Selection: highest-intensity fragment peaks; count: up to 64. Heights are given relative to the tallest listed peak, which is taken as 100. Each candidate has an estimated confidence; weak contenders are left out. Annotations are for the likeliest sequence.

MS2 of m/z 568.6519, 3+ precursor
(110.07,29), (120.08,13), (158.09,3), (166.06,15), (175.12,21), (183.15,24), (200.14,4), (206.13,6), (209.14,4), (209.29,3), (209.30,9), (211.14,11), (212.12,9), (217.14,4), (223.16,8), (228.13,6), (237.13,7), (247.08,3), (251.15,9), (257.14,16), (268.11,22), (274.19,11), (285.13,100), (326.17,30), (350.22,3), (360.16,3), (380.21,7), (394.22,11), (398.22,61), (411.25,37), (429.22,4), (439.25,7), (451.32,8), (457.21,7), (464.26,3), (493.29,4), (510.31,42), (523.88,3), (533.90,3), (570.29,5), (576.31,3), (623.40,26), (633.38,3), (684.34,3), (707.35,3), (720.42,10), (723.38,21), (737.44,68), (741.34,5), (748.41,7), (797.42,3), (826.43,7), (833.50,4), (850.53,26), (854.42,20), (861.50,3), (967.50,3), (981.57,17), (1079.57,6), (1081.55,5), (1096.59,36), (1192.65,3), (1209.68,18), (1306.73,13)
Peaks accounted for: {"175.12": "y(1)", "274.19": "y(2)", "411.25": "y(3)", "206.13": "y(3)²⁺", "510.31": "y(4)", "623.40": "y(5)", "737.44": "y(6)", "850.53": "y(7)", "981.57": "y(8)", "1096.59": "y(9)", "1209.68": "y(10)", "1306.73": "y(11)", "285.13": "b(2)", "398.22": "b(3)", "723.38": "b(6)", "854.42": "b(7)", "967.50": "b(8)", "1081.55": "b(9)", "158.09": "y(1)-NH3", "394.22": "y(3)-NH3", "493.29": "y(4)-NH3", "720.42": "y(6)-NH3", "833.50": "y(7)-NH3", "1079.57": "y(9)-NH3", "1192.65": "y(10)-NH3", "380.21": "b(3)-H2O", "257.14": "a(2)", "826.43": "a(7)", "183.15": "LP-CO internal", "200.14": "LN-CO internal", "209.14": "VH-CO internal", "211.14": "LP internal", "223.16": "HL-CO internal", "228.13": "LN internal", "237.13": "VH internal", "247.08": "DM internal", "251.15": "HL internal", "326.17": "PLD internal", "350.22": "LVH internal", "360.16": "LDM internal", "439.25": "LPLD internal", "457.21": "PLDM internal", "464.26": "NLVH internal", "570.29": "PLDML internal", "684.34": "PLDMLN internal", "110.07": "H immonium", "120.08": "F immonium"}
Ranked matches:
  FHLPLDMLNLVHVR | near certain, 99%
Calculated monoisotopic mass: 1702.9341 Da
Precursor error: -0.1 ppm
Share of listed intensity explained: 88%
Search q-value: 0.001
Source protein: Nebulin-related-anchoring protein (NRAP, A0A9F2R2M4)
Position in protein: 524-537
Taxon: Python bivittatus
Precursor neutral mass: 1702.934 Da
Residues the ladder does not order: F1-H2

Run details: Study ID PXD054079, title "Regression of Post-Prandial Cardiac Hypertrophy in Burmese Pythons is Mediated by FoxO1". Species of origin: Python bivittatus. The sample: material: heart ventricle tissue; mixed: pooled feeding timepoints (TMT multiplex). Protease: trypsin. Spectrometer: Q Exactive HF-X. Where isotope peaks gave a fragment's charge, it was converted to its singly charged m/z.